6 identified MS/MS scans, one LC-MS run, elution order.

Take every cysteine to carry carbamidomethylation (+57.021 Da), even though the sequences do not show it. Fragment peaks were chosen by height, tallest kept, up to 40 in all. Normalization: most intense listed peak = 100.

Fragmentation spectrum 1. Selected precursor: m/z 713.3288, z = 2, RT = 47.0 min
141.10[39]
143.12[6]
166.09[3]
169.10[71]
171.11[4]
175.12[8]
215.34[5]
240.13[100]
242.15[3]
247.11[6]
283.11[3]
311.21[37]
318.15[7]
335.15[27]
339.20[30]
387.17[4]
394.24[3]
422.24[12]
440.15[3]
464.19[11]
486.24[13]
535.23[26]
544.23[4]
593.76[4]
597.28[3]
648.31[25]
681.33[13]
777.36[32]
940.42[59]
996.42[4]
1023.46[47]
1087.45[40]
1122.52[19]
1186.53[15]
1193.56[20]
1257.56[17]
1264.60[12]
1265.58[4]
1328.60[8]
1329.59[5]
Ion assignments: 141.10 a2; 143.12 int(AV-CO); 169.10 b2; 171.11 int(AV); 175.12 y1; 240.13 b3; 242.15 int(AAV); 247.11 int(VM[Oxidation]); 311.21 a4; 335.15 y2; 339.20 b4; 422.24 b5-CH4SO; 440.15 int(M[Oxidation]YE); 464.19 y3; 486.24 b5; 535.23 y4; 544.23 y8++; 593.76 y9++; 648.31 y5; 681.33 precursor-CH4SO++; 777.36 y6; 940.42 y7; 1023.46 y8-CH4SO; 1087.45 y8; 1122.52 y9-CH4SO; 1186.53 y9; 1193.56 y10-CH4SO; 1257.56 y10; 1264.60 y11-CH4SO; 1328.60 y11
Suggested sequence: PAAVM[Oxidation]YELAECR, probability 0.99
Elemental formula: C60H96N16O20S2
Calculated monoisotopic mass: 1424.6428 Da
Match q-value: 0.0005
Protein's organism: Ectocarpus siliculosus
Specificity: one end was not made by the enzyme

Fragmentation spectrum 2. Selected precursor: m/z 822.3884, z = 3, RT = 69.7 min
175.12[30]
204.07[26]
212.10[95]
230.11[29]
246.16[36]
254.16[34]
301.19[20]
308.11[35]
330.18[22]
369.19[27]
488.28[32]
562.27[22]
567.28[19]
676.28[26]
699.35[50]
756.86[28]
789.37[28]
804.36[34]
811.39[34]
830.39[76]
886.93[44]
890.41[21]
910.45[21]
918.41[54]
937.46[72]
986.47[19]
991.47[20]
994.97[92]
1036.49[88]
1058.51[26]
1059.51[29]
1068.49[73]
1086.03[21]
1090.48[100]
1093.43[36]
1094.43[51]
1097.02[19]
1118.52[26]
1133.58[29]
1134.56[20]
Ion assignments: 175.12 y1; 212.10 b3-H2O; 230.11 b3; 246.16 y2; 254.16 int(RP); 488.28 y4; 699.35 y12++; 756.86 y13++; 830.39 y14++; 886.93 y15++; 937.46 y16++; 986.47 y17-NH3++; 994.97 y17++; 1036.49 y18-CH4SO++; 1068.49 y18++
Suggested sequence: GTAVM[Oxidation]DTIFDSYRPYAGDIEAR with an M+1 precursor, probability 0.99
Elemental formula: C107H162N28O37S
Calculated monoisotopic mass: 2463.1376 Da
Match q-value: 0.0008
Protein's organism: Ectocarpus siliculosus

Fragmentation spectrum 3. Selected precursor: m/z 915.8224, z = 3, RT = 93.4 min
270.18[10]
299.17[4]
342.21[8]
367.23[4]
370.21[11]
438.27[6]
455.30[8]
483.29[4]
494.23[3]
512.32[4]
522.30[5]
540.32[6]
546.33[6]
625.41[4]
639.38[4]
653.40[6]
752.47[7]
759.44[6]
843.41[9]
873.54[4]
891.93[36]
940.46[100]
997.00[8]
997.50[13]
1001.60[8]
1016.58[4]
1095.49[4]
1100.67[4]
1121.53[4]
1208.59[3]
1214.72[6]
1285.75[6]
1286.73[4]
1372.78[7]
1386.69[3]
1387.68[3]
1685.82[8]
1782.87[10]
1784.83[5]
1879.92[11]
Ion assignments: 270.18 int(GLV); 299.17 b4; 342.21 a5; 370.21 b5; 455.30 a6; 483.29 b6; 494.23 int(PPPSD); 512.32 a7; 522.30 y4; 540.32 b7; 625.41 a8; 653.40 b8; 752.47 b9; 843.41 y14++; 891.93 y15++; 940.46 y16++; 997.00 y17++; 997.50 y17++ M+1; 1386.69 y11; 1387.68 y11 M+1; 1685.82 y14; 1782.87 y15; 1879.92 y16
Suggested sequence: AGLGAIGLVLPPPSDYEESVKEFVTR with an M+1 precursor, probability 0.90
Elemental formula: C125H198N30O39
Calculated monoisotopic mass: 2743.4432 Da
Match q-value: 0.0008
Protein's organism: Ectocarpus siliculosus

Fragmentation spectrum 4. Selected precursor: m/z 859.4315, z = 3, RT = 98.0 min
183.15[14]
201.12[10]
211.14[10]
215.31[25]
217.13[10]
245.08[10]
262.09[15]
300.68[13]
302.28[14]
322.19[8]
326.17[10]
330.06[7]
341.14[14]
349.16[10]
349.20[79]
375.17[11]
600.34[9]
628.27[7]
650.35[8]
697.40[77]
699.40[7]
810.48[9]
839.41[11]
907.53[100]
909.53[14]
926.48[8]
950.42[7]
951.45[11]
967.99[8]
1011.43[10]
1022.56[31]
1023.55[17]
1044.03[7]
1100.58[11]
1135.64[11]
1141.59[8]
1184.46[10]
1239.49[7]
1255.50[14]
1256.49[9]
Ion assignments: 183.15 int(PL-CO); 201.12 int(TV); 211.14 int(PL); 245.08 b2; 300.68 y6++; 341.14 int(PEN); 349.20 y7++; 600.34 y6; 697.40 y7; 810.48 y8; 907.53 y9; 1022.56 y10; 1135.64 y11; 1184.46 b10; 1255.50 b11
Suggested sequence: DEPFPENPEEALALDPLPPTVAGR with an M+2 precursor, probability 0.90
Elemental formula: C115H176N28O39
Calculated monoisotopic mass: 2573.2649 Da
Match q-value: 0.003
Protein's organism: Ectocarpus siliculosus

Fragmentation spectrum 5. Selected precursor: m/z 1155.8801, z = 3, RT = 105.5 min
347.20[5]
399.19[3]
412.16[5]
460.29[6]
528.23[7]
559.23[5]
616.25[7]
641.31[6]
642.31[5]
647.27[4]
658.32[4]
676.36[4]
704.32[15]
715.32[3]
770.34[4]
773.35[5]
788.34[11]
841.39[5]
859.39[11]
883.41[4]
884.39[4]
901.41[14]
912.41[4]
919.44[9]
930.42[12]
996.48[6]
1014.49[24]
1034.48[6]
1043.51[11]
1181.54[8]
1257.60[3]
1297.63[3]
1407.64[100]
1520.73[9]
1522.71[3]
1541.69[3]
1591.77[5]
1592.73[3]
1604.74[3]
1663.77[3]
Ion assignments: 347.20 y3; 399.19 int(PSVD); 460.29 y4; 528.23 int(PSVDE); 641.31 int(PSVDEL); 647.27 y11-NH3++; 658.32 b6; 676.36 y6; 704.32 y12++; 773.35 b7; 883.41 b9-H2O; 884.39 b9-NH3; 901.41 b9; 919.44 y8; 996.48 b10-H2O; 1014.49 b10; 1034.48 y9; 1181.54 y10; 1297.63 b13; 1407.64 y12; 1520.73 y13; 1541.69 b15; 1591.77 y14
Suggested sequence: MLQDGIDGAIPSVDELM[Oxidation]AAIPEFDQDTDIATR with an M+2 precursor, probability 0.90
Elemental formula: C147H235N37O55S2
Calculated monoisotopic mass: 3462.6171 Da
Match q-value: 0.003
Protein's organism: Ectocarpus siliculosus

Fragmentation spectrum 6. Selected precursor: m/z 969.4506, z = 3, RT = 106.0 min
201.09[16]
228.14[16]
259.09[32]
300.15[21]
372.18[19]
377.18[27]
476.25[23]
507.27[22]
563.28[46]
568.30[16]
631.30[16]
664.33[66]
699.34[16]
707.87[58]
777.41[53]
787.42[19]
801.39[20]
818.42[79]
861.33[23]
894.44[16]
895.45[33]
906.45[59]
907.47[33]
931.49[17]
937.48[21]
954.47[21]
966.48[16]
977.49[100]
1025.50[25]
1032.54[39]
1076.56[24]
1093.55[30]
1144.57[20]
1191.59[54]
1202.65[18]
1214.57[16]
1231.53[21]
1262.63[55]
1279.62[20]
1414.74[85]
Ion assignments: 201.09 int(AE); 228.14 int(NL); 259.09 int(EE); 300.15 int(EAV); 377.18 y3; 476.25 y4; 563.28 y5; 664.33 y6; 777.41 y7; 906.45 y8; 977.49 y9; 1076.56 y10; 1191.59 y11; 1231.53 b11; 1262.63 y12
Suggested sequence: GDEEPWFAEAVADNLADVAELTSVSDR, probability 0.90
Elemental formula: C125H188N32O48
Calculated monoisotopic mass: 2905.3254 Da
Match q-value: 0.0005
Protein's organism: Ectocarpus siliculosus
Specificity: one end was not made by the enzyme

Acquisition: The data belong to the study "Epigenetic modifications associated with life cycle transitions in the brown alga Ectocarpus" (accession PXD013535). Source species: Ectocarpus siliculosus. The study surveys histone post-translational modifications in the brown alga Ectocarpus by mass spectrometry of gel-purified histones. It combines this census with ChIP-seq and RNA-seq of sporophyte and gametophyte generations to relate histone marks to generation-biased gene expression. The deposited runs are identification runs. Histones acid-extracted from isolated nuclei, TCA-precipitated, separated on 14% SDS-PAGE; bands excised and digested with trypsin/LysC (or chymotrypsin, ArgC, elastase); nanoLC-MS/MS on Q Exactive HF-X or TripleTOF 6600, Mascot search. Sample conditions: strain: Ec32; material: histones from isolated nuclei; extract: acid-extracted histones, SDS-PAGE gel band, protease digest. Digestion was done with trypsin. The fragmentation method was HCD, and the measurements were made on Q Exactive HF-X.